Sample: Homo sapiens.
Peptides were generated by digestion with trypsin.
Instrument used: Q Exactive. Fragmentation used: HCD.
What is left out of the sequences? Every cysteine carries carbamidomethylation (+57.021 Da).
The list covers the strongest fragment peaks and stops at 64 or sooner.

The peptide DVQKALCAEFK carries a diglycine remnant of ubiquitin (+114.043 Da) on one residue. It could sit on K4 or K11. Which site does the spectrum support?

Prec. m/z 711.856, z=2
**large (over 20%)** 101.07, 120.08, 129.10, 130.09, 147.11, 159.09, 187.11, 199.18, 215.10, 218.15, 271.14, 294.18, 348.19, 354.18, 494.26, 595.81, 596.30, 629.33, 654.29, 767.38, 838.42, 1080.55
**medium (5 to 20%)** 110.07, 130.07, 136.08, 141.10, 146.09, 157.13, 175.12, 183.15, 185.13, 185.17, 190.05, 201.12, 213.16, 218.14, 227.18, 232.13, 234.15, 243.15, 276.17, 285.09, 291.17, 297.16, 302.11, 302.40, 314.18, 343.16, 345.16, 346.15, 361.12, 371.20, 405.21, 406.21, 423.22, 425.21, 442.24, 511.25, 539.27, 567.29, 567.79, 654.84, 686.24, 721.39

K4 fits y2 at 294.18, y5 at 654.29 and y7 at 838.42; the alternative, K11, fails to. Modification site K4, peptide DVQK(+114.04)ALCAEFK.

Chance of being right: 99%
Peak identities:
ion	m/z
immonium Q	101.07
immonium F	120.08
y1-H2O	129.10
y1-NH3	130.09
y1	147.11
int. AL-CO	157.13
int. AL	185.13
a2	187.11
b2	215.10
y2-H2O	276.17
y2	294.18
int. K(+114.04)A	314.18
b3	343.16
int. ALC	345.16
int. CAE	361.12
int. QK(+114.04)	371.20
y3-H2O	405.21
y3	423.22
int. QK(+114.04)A	442.24
y4	494.26
b4-H2O	567.29
y9-H2O(2+)	595.81
y9-NH3(2+)	596.30
y5	654.29
y6	767.38
y7	838.42
y8	1080.55